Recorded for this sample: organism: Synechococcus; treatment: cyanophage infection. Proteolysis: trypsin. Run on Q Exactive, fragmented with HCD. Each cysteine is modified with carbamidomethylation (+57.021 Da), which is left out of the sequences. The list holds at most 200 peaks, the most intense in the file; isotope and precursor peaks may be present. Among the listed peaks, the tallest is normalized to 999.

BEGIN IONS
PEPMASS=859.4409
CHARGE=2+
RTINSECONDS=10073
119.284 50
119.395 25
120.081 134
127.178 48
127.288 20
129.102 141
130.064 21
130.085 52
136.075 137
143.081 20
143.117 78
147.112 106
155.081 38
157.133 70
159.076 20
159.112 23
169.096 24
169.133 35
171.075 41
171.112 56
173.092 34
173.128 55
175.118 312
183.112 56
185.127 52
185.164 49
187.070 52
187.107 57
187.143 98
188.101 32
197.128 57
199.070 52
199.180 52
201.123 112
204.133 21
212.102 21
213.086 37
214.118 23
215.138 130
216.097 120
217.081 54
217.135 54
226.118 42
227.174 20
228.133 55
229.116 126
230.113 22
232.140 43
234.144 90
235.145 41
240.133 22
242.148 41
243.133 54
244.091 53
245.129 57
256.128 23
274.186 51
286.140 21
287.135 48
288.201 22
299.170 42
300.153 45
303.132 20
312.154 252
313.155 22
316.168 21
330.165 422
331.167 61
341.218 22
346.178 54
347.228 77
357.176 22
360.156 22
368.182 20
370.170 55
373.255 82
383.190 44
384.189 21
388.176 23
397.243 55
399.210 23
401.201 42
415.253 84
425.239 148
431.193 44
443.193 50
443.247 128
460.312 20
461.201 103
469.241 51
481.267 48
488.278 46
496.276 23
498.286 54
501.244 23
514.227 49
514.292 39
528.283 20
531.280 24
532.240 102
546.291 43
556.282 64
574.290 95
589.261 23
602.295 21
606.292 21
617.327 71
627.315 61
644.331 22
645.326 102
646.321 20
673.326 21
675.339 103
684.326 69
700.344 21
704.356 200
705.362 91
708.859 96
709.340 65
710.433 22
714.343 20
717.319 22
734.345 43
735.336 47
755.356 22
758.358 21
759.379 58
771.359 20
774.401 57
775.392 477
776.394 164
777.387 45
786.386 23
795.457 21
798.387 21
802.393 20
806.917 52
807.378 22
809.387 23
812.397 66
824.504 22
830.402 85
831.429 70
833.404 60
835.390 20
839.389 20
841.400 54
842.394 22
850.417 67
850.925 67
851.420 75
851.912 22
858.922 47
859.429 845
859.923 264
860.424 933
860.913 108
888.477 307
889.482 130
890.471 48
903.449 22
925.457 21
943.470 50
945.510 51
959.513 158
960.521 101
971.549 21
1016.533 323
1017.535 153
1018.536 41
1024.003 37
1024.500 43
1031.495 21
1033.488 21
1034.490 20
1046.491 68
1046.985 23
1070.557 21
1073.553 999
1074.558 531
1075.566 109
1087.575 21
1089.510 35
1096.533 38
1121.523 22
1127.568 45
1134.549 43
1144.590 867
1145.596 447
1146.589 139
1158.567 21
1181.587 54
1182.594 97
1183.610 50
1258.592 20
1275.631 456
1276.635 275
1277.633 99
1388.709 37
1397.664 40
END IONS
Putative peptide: LDTLMAGGAIASEDVVR [99%]
Modifications: none
Molecular formula: C72H124N20O26S
Precursor mass error: -2.6 ppm
Intensity explained: 53%
Bonds covered: 15 of 16
Residues whose order the peaks leave open: L1-D2
Fragment assignments: 157.133 [internal-AI-CO] | 159.076 [internal-AS] | 175.118 [y1] | 185.127 [internal-AI] | 187.143 [internal-TL-CO] | 197.128 [internal-TL-H2O] | 199.070 [internal-DT-H2O] | 201.123 [a2] | 215.138 [internal-TL] | 217.081 [internal-DT] | 217.135 [internal-LM-CO] | 229.116 [b2] | 242.148 [internal-GAI] | 245.129 [internal-LM] | 274.186 [y2] | 299.170 [internal-GGAI] | 312.154 [b3-H2O] | 313.155 [b3-H2O M+1] | 316.168 [internal-LMA] | 330.165 [b3] | 331.167 [b3 M+1] | 346.178 [internal-TLM] | 373.255 [y3] | 401.201 [internal-IASE] | 415.253 [a4] | 425.239 [b4-H2O] | 443.247 [b4] | 488.278 [y4] | 546.291 [a5] | 556.282 [b5-H2O] | 574.290 [b5] | 617.327 [y5] | 627.315 [b6-H2O] | 645.326 [b6] | 704.356 [y6] | 705.362 [y6 M+1] | 775.392 [y7] | 776.394 [y7 M+1] | 812.397 [b9-H2O] | 830.402 [b9] | 888.477 [y8] | 889.482 [y8 M+1] | 959.513 [y9] | 960.521 [y9 M+1] | 1016.533 [y10] | 1017.535 [y10 M+1] | 1018.536 [y10 M+2] | 1073.553 [y11] | 1074.558 [y11 M+1] | 1075.566 [y11 M+2] | 1127.568 [y12-NH3] | 1144.590 [y12] | 1145.596 [y12 M+1] | 1275.631 [y13] | 1276.635 [y13 M+1] | 1277.633 [y13 M+2] | 1388.709 [y14]